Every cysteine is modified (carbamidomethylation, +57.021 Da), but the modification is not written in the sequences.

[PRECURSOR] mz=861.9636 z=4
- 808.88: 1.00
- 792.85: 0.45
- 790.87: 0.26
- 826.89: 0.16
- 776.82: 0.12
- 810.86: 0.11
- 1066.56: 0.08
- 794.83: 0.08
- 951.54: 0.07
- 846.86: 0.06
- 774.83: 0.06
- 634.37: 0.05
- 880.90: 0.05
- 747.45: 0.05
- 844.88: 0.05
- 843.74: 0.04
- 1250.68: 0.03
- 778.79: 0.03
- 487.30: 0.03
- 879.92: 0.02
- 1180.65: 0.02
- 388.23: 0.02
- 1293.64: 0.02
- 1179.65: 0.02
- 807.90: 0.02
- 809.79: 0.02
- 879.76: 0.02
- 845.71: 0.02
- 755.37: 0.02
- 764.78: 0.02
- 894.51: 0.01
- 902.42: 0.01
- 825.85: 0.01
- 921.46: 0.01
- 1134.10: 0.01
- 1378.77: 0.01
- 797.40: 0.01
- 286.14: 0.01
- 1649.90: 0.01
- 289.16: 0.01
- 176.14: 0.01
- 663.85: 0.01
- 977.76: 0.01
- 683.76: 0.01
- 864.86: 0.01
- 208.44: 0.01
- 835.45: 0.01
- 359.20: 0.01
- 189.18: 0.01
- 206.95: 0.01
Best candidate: ADVSSTGQGVIDKDSLGPLLLQALDGFLFVVNR (prob. 90%)
PTMs: none
Theoretical neutral mass: 3443.8300 Da
Mass error: -1.4 ppm
Intensity explained: 13%
Backbone bonds with an ion: 12 of 32
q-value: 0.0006
Source protein: Nuclear receptor coactivator 3 (NCOA3, Q9Y6Q9)
Taxon: Homo sapiens
Neutral mass: 3443.825 Da
Assigned peaks:
- 808.88: 1.00 n/a
- 792.85: 0.45 n/a
- 790.87: 0.26 n/a
- 826.89: 0.16 n/a
- 776.82: 0.12 n/a
- 810.86: 0.11 n/a
- 1066.56: 0.08 y9
- 794.83: 0.08 n/a
- 951.54: 0.07 y8
- 846.86: 0.06 n/a
- 774.83: 0.06 n/a
- 634.37: 0.05 y5
- 880.90: 0.05 n/a
- 747.45: 0.05 y6
- 844.88: 0.05 n/a
- 843.74: 0.04 n/a
- 1250.68: 0.03 y11
- 778.79: 0.03 n/a
- 487.30: 0.03 y4
- 879.92: 0.02 n/a
- 1180.65: 0.02 y10+i
- 388.23: 0.02 y3
- 1293.64: 0.02 n/a
- 1179.65: 0.02 y10
- 807.90: 0.02 n/a
- 809.79: 0.02 n/a
- 879.76: 0.02 n/a
- 845.71: 0.02 n/a
- 755.37: 0.02 n/a
- 764.78: 0.02 n/a
- 894.51: 0.01 y7
- 902.42: 0.01 b10
- 825.85: 0.01 n/a
- 921.46: 0.01 n/a
- 1134.10: 0.01 n/a
- 1378.77: 0.01 n/a
- 797.40: 0.01 n/a
- 286.14: 0.01 b3
- 1649.90: 0.01 n/a
- 289.16: 0.01 y2
- 176.14: 0.01 n/a
- 663.85: 0.01 n/a
- 977.76: 0.01 n/a
- 683.76: 0.01 n/a
- 864.86: 0.01 n/a
- 208.44: 0.01 n/a
- 835.45: 0.01 n/a
- 359.20: 0.01 n/a
- 189.18: 0.01 n/a
- 206.95: 0.01 n/a

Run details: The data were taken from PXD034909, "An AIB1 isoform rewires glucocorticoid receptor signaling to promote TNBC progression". The analysed material came from Homo sapiens. The study examines alternative splicing of the NCOA3/AIB1 coactivator and identifies a murine isoform lacking exon 5 (AIB1∆5). The isoform was expressed in HEK-293T cells, immunoprecipitated with an AIB1 antibody and analysed by mass spectrometry to map its N-terminal start site. Sample details: strain: HEK-293T; material: cells; genotype: transient overexpression of murine AIB1 exon 5 skipped isoform (AIB1∆5); time: 24 h after transfection; treatment: pull-down with anti-AIB1 antibody; extract: AIB1 immunoprecipitate. The sample was digested using trypsin. The measurements used Orbitrap Fusion Lumos as the mass spectrometer and HCD for fragmentation.